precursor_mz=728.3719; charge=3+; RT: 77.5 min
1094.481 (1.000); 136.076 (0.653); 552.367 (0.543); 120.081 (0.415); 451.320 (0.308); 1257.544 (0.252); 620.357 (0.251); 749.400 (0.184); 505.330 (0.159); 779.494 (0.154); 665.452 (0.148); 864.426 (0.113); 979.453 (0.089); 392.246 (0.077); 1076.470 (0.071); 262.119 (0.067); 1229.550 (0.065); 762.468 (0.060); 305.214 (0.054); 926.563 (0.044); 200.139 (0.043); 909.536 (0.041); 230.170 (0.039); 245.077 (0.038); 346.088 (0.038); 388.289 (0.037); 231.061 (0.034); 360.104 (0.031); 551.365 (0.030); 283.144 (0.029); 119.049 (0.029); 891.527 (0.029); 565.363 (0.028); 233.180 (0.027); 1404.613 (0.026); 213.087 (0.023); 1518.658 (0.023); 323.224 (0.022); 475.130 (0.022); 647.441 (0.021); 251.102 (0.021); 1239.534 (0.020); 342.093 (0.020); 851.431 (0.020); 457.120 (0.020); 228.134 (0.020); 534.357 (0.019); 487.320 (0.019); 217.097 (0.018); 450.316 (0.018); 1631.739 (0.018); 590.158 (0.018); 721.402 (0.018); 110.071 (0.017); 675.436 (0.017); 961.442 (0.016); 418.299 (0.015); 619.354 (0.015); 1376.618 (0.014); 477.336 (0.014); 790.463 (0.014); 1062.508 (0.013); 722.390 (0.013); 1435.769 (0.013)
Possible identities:
1) (+304.21)-SIDEDDDYFNLTK(+304.21), firm, 99%
Mods: a TMTpro tag on the N-terminus and a TMTpro tag on K13 | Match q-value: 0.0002 | Neutral mass: 2182.094 Da | Order not fixed by the main ion series: none
Fragment matches:
451.320,y1 +K(+304.21)
552.367,y2 +T
665.452,y3 +L
779.494,y4 +N
926.563,y5 +F
392.246,b1 +(+304.21)-S
505.330,b2 +I
620.357,b3 +D
749.400,b4 +E
864.426,b5 +D
979.453,b6 +D
1094.481,b7 +D
1257.544,b8 +Y
1404.613,b9 +F
1518.658,b10 +N
1631.739,b11 +L
534.357,y2-18
647.441,y3-18
762.468,y4-17
909.536,y5-17
487.320,b2-18
961.442,b6-18
1076.470,b7-18
1239.534,b8-18
477.336,a2
721.402,a4
1229.550,a8
1376.618,a9
200.139,NL-28 internal
228.134,NL internal
231.061,DD internal
245.077,DE internal
262.119,FN internal
342.093,DED-18 internal
346.088,DDD internal
360.104,DED internal
475.130,DEDD internal
120.081,immonium F
136.076,immonium Y
305.214,whole tag

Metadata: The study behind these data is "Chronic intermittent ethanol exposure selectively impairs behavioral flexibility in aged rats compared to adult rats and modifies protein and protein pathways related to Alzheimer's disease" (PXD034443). The sample comes from Rattus norvegicus. Conditions of this sample: material: hippocampus; time: aged (70 weeks old at start); tmt mix: ethanol gavage and water gavage rats; fraction: 16. Digest: trypsin. Note that the instrument was Q Exactive HF.